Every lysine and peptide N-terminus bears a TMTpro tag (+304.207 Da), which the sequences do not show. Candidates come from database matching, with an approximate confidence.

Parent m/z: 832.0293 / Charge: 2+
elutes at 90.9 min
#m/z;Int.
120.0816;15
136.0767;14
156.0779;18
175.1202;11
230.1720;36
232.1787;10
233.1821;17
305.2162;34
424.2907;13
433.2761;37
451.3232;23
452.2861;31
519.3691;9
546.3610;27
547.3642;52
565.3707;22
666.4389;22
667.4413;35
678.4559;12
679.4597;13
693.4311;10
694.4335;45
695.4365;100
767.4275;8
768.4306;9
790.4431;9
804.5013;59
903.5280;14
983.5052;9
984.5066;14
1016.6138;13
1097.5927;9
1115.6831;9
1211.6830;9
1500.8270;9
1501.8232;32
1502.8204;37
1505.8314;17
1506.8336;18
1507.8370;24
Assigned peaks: y1 451.32, b5 790.44, b6 903.53, b7 1016.61, b8 1115.68, cleaved tag 305.22
Putative peptide: SLNGNLLVPK [0.90]
Precursor mass error: +6.9 ppm; Matched intensity: 11%; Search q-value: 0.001

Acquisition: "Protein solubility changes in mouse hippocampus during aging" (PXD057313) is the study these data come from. The specimen is from Mus musculus. Experimental condition: run type: fraction series; material: hippocampus; fraction: 20. Proteins were proteolysed with trypsin. Setup: Orbitrap Exploris 480, HCD.